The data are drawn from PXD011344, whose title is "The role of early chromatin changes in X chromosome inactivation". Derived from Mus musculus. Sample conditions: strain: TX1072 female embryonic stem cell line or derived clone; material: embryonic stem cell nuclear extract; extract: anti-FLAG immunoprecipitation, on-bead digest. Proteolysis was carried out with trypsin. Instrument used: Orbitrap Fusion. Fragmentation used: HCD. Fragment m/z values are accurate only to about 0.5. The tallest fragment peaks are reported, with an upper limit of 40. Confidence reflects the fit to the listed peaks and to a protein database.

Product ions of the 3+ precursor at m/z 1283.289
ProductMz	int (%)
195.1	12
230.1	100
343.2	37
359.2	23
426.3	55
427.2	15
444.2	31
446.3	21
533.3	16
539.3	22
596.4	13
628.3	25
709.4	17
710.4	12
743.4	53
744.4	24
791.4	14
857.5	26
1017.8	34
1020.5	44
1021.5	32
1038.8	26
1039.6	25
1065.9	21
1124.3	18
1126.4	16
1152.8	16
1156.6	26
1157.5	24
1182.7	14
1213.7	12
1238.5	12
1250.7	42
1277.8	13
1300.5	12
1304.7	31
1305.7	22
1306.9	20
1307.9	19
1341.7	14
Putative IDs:
* TQLTIGLSEYENPVHSPYTSYYGNIYNPLSSPSR (90%)
Formula: C173H255N43O57 | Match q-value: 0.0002 | Taxon: Mus musculus | Measured neutral mass: 3846.845 Da | Order not fixed by the main ion series: T1-Q2, I5-T19, S20-Y22, G23-I25, P28-L29, P32-R34
Peak labels: y3 at 359.2 | y4 at 446.3 | y5 at 533.3 | y7 at 743.4 | y8 at 857.5 | y9 at 1020.5 | y12 at 1304.7 | b2 at 230.1 | b3 at 343.2 | b4 at 444.2 | b19^2+ at 1065.9 | y6-18 at 628.3 | b4-18 at 426.3 | b5-18 at 539.3 | b6-18 at 596.4 | b7-18 at 709.4 | y7 iso1 at 744.4 | y9 iso1 at 1021.5 | y12 iso1 at 1305.7